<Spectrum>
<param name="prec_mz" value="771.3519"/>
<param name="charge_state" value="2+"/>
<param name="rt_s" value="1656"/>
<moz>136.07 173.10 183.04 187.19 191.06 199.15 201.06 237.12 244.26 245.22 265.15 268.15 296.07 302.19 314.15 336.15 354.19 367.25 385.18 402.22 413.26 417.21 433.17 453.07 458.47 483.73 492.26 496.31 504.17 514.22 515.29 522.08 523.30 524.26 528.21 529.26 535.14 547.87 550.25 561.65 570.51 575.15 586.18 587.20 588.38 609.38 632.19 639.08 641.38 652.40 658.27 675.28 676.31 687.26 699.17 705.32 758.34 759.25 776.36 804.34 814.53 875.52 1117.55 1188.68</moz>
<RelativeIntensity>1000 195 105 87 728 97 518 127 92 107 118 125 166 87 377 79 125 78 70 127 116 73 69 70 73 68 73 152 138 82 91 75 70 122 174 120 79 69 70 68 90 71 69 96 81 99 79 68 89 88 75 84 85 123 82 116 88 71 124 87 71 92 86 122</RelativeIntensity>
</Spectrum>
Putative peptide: EAIVTGENTSDAYTA
Confidence in the match: 99%
Competing matches: n/a
PTMs: none
Chemical formula: C64H100N16O28
Intensity explained: 48%
Bond coverage: 8 of 14
Taxon: Ruminiclostridium cellulolyticum
Stretches of unproven order: E1-A2, G6-N8, T9-D11, T14-A15
Peak labels:
136.07: immonium Y
191.06: y2
201.06: b2
314.15: b3
173.10: a2 or y2-H2O
296.07: b3-H2O
496.31: b5-H2O
354.19: y3
1188.68: b12
413.26: b4
183.04: b2-H2O
1117.55: b11
514.22: b5
336.15: y3-H2O
814.53: b8
385.18: a4

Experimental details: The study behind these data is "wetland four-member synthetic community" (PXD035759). The peptides come from proteins digested with trypsin. The mass spectrometer used was LTQ Orbitrap Elite, with HCD as the fragmentation method. Fragment masses are of low resolution, good to about 0.5 m/z.